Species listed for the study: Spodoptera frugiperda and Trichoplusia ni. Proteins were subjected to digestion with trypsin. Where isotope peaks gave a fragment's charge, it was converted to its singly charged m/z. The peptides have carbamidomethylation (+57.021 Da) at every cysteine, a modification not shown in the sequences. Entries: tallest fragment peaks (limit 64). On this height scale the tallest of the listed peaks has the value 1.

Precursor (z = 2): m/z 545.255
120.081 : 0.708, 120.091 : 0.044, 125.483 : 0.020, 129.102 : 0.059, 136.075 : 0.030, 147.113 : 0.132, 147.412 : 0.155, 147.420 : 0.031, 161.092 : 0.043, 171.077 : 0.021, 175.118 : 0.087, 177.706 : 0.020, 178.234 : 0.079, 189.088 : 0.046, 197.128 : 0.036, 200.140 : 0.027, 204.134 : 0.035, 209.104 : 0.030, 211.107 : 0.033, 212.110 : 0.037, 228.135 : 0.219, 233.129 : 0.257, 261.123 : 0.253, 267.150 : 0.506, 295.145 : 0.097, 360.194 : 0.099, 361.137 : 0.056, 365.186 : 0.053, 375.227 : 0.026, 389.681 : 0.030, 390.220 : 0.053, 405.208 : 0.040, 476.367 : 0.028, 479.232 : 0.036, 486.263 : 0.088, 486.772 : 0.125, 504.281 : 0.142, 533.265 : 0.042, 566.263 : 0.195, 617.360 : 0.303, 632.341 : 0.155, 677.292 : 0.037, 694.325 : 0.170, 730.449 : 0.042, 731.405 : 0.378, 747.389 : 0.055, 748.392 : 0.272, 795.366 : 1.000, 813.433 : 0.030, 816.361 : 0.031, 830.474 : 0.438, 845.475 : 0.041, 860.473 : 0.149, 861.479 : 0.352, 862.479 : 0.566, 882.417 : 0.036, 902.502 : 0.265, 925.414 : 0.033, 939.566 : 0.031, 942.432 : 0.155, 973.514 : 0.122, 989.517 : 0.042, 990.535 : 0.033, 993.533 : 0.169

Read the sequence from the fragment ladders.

Neutral mass 1088.495 Da (precursor m/z 545.255, 2+).

Beginning at water plus a proton (19.018), read the y ions from the C-terminus:
y1 147.113: +128.095 = K
y3 365.186: +218.073 = perhaps A + M(+15.99), or M + S (order unknown)
y4 479.232: +114.046 = N
y5 566.263: +87.031 = S
y6 694.325: +128.062 = Q
y7 795.366: +101.041 = T
y8 942.432: +147.066 = F
From the end of the y ladder to the whole peptide (MH+): 147.07 = F

Together the steps give FFTQSN[218.073]K, with each open stretch written as its mass.

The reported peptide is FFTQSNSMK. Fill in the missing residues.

SM weighs 218.073, for the gap of 218.073.
Total: 1088.496 Da calculated, 1088.495 Da from the precursor.

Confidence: 99%
Annotated peaks:
m/z 147.11: y(1)
m/z 365.19: y(3)
m/z 479.23: y(4)
m/z 566.26: y(5)
m/z 694.33: y(6)
m/z 795.37: y(7)
m/z 942.43: y(8)
m/z 295.15: b(2)
m/z 129.10: y(1)-H2O
m/z 261.12: y(2)-NH3
m/z 677.29: y(6)-NH3
m/z 389.68: y(7)-NH3^2+
m/z 925.41: y(8)-NH3
m/z 267.15: a(2)
m/z 120.08: imm F